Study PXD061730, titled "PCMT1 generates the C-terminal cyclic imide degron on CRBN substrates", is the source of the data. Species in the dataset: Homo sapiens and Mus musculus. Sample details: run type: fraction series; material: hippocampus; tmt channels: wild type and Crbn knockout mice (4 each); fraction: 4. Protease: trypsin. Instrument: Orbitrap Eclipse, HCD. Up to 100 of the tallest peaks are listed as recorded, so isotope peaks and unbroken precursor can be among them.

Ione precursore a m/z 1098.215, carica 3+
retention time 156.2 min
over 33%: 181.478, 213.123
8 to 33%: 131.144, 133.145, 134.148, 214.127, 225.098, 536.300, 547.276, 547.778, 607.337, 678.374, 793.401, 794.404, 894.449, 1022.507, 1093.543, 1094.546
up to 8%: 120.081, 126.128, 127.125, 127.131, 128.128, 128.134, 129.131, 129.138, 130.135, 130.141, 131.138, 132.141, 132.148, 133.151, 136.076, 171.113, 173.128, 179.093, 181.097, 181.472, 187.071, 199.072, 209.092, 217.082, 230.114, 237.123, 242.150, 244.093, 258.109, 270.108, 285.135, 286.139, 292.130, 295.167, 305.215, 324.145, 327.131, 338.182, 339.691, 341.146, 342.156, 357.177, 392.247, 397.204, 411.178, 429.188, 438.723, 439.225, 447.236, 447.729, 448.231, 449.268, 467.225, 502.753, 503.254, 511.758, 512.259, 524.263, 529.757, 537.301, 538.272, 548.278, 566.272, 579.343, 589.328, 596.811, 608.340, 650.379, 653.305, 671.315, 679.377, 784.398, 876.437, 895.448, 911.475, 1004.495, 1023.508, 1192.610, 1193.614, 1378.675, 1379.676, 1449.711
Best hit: (tmtpro)-SGSAADTQAVADAVTYQLGFHSIELNEPP - 0.99
Modified residues: a TMTpro tag on the N-terminus; Molecular formula: C138[13C]7H223N35[15N]2O50; Intensity explained: 73%; Cleavages seen: 13 of 28; Observed mass: 3291.623 Da; Specificity: one end was not made by the enzyme
What each peak is:
120.081: imm F
126.128: reporter ion
127.125: reporter ion
127.131: reporter ion
128.128: reporter ion
128.134: reporter ion
129.131: reporter ion
129.138: reporter ion
130.135: reporter ion
130.141: reporter ion
131.138: reporter ion
131.144: reporter ion
132.141: reporter ion
132.148: reporter ion
133.145: reporter ion
133.151: reporter ion
134.148: reporter ion
136.076: imm Y
171.113: int(AV)
187.071: int(AD)
199.072: int(DT-H2O)
213.123: y(2)+
214.127: y(2)+ 13C
217.082: int(DT)
225.098: int(HS)
230.114: int(TQ)
242.150: int(QL)
244.093: int(NE)
258.109: int(AAD)
285.135: int(FH)
286.139: int(VAD)
292.130: int(YQ)
305.215: cleaved tag
338.182: int(HSI)
341.146: int(NEP)
342.156: int(GFH)
357.177: int(ELN)
392.247: b(1)+
429.188: int(GFHS)
449.268: b(2)+
467.225: int(HSIE)
536.300: b(3)+
537.301: b(3)+ 13C
579.343: a(4)+
589.328: b(4)-H2O+
607.337: b(4)+
608.340: b(4)+ 13C
650.379: a(5)+
678.374: b(5)+
679.377: b(5)+ 13C
793.401: b(6)+
794.404: b(6)+ 13C
876.437: b(7)-H2O+
894.449: b(7)+
895.448: b(7)+ 13C
1004.495: b(8)-H2O+
1022.507: b(8)+
1023.508: b(8)+ 13C
1093.543: b(9)+
1094.546: b(9)+ 13C
1192.610: b(10)+
1193.614: b(10)+ 13C
1378.675: b(12)+
1379.676: b(12)+ 13C
1449.711: b(13)+